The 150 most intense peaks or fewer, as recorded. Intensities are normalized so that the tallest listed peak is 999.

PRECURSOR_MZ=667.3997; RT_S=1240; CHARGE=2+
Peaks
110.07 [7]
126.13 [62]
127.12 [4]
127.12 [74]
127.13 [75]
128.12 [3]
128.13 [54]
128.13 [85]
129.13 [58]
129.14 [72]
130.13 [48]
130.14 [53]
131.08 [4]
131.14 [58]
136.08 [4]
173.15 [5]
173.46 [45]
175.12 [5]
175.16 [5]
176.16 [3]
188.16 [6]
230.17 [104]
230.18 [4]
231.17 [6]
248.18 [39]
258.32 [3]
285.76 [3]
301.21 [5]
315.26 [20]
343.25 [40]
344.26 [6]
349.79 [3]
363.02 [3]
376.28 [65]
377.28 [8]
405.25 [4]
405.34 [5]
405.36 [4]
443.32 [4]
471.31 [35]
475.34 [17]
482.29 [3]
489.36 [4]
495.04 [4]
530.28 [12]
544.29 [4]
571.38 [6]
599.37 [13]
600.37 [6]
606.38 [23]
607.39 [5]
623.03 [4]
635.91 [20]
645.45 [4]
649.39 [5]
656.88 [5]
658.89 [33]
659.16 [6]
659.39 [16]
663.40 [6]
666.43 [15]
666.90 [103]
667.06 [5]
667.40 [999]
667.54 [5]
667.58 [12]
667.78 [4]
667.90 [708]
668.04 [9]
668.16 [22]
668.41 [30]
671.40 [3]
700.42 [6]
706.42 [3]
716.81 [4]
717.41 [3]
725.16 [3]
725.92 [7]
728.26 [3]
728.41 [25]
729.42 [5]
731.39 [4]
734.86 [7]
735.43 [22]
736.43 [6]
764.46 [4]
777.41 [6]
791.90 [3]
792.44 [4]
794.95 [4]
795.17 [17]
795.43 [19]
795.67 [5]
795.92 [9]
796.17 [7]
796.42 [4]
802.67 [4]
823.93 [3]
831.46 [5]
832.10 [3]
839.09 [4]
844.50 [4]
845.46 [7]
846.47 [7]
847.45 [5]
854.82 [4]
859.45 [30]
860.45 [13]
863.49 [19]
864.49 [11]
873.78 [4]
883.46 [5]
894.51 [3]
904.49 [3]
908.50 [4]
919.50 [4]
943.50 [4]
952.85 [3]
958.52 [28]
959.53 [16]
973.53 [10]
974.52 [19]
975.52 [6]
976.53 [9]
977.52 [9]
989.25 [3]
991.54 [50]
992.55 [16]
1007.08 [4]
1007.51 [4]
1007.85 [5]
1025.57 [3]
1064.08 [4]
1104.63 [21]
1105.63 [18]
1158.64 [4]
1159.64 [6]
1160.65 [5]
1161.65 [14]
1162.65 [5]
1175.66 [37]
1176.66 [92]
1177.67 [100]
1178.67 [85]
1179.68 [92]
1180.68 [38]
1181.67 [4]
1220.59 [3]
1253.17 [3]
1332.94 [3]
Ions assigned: [(667.40, "parent 2+"), (230.17, "tag ion"), (128.13, "reporter"), (127.13, "reporter"), (127.12, "reporter"), (129.14, "reporter"), (376.28, "y1"), (126.13, "reporter"), (131.14, "reporter"), (129.13, "reporter"), (128.13, "reporter"), (130.14, "reporter"), (991.54, "y6"), (130.13, "reporter"), (343.25, "b1"), (471.31, "b2"), (658.89, "parent-NH3 2+"), (859.45, "b5"), (958.52, "b6"), (728.41, "b4"), (606.38, "y3"), (735.43, "y4"), (315.26, "a1"), (863.49, "y5"), (974.52, "y6-NH3"), (475.34, "y2"), (659.39, "parent-NH3 2+ isotope"), (992.55, "y6 isotope"), (959.53, "b6 isotope"), (860.45, "b5 isotope"), (599.37, "b3"), (864.49, "y5 isotope"), (973.53, "y6-H2O"), (377.28, "y1 isotope"), (736.43, "y4 isotope"), (571.38, "a3"), (600.37, "b3 isotope"), (344.26, "b1 isotope"), (700.42, "a4"), (975.52, "y6-NH3 isotope"), (231.17, "tag ion isotope"), (729.42, "b4 isotope"), (831.46, "a5"), (607.39, "y3 isotope"), (127.12, "reporter"), (443.32, "a2"), (717.41, "y4-H2O"), (128.12, "reporter")]
Candidates:
#1 [+229.1629]-LQQEMVK[+229.1629] (0.99)
Formula: C53[13C]8H106N12[15N]2O16S; Calculated mass: 1332.7841 Da; Bonds covered: 6 of 6; Protein match: Coiled-coil domain-containing protein 40 (CCDC40, Q4G0X9); Residues: 780-786; Organism: Homo sapiens; Stretches of unproven order: none

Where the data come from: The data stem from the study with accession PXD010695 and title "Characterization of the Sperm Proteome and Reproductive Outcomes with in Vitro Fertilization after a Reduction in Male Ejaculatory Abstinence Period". The biological material was derived from Homo sapiens. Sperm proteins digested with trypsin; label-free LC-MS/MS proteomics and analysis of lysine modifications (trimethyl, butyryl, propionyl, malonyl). Recorded for this sample: material: sperm from semen; clinical group: normal. Protein cleavage by trypsin. These are HCD spectra acquired on Orbitrap Fusion.